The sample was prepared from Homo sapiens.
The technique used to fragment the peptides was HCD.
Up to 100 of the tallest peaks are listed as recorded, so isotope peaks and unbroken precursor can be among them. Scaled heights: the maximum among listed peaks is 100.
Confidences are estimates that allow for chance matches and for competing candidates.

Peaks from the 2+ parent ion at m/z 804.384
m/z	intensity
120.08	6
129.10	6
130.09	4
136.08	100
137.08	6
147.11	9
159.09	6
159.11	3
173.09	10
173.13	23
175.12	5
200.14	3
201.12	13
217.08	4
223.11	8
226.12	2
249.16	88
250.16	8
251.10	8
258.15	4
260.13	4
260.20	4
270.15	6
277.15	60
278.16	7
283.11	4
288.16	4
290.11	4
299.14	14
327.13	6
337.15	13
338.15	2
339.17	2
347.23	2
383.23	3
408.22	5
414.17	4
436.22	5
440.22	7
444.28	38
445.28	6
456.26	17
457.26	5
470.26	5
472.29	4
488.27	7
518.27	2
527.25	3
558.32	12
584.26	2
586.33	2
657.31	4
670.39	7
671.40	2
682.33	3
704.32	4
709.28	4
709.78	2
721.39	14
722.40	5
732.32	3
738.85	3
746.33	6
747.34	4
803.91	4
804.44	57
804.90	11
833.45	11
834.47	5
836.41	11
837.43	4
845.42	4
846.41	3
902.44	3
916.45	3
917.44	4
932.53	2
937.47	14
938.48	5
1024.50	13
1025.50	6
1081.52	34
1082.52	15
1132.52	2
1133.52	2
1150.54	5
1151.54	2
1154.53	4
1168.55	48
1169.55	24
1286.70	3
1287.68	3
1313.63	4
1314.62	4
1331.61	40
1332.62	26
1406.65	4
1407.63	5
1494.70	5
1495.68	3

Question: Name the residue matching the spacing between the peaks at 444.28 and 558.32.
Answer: The gap is 114.04, which matches asparagine (N), residue mass 114.04.

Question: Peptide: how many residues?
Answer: Its length is 14 residues.

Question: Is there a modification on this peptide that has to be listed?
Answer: Yes, record deamidation on N8.

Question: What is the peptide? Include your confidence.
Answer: IYYSGSTN[+0.9840]YNPSLK, near certain

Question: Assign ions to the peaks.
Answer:
129.10 y1-H2O
130.09 y1-NH3
136.08 imm(Y)
137.08 imm(Y) isotope
147.11 y1
173.13 int(SL-CO)
201.12 int(SL)
217.08 int(TN[+0.9840])
223.11 int(YS-CO)
249.16 a2
250.16 a2 isotope
251.10 int(YS)
260.20 y2
277.15 b2
278.16 b2 isotope
299.14 int(YY-CO)
327.13 int(YY)
347.23 y3
414.17 int(YYS)
440.22 b3
444.28 y4
445.28 y4 isotope
527.25 b4
558.32 y5
584.26 b5
657.31 y12-H2O^2
721.39 y6
722.40 y6 isotope
738.85 y13-H2O^2
836.41 y7
937.47 y8
1024.50 y9
1025.50 y9 isotope
1081.52 y10
1082.52 y10 isotope
1150.54 y11-H2O
1151.54 y11-H2O isotope
1168.55 y11
1169.55 y11 isotope
1331.61 y12
1332.62 y12 isotope

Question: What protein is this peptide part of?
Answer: Immunoglobulin heavy variable 4-59 (IGHV4-59, P01825), residues 70 to 83; the same sequence is also encoded elsewhere (other genes: 1).

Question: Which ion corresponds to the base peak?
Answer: m/z 136.08 represents imm(Y), namely the immonium ion of tyrosine.

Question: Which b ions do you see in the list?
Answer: b2, b3, b4 and b5.

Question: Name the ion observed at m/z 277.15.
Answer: The annotation at m/z 277.15 is b2, which stands for the first 2 residues (IY), charge 1+.